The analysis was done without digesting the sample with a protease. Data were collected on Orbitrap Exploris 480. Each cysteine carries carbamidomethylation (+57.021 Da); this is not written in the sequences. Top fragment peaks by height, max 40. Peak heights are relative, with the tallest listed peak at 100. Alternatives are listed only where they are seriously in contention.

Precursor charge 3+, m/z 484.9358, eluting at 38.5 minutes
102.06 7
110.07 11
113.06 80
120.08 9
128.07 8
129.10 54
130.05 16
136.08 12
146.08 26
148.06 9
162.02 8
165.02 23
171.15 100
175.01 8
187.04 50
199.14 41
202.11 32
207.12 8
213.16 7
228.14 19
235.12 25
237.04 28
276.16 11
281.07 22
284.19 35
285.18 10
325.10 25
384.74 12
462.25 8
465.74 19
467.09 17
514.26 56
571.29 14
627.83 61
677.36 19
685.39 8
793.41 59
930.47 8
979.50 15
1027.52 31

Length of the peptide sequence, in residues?
Peptide length = 13 residues.

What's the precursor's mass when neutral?
A neutral mass of 1451.786 Da follows from (m/z − 1.00728) × 3.

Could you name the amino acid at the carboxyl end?
Glutamate, i.e. E.

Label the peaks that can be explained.
102.06: imm E, 110.07: imm H, 130.05: y(1)-H2O, 136.08: imm Y, 148.06: y(1), 171.15: a(2), 199.14: b(2), 207.12: internal PH-CO, 213.16: internal VL, 228.14: internal LN, 235.12: internal PH, 276.16: y(2), 462.25: internal LNPH, 465.74: y(8)++, 514.26: y(9)++, 571.29: y(10)++, 627.83: y(11)++, 677.36: y(12)++, 793.41: y(7), 930.47: y(8), 1027.52: y(9)

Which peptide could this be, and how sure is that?
VVLNPHPSLGYKE
Estimated probability: 0.99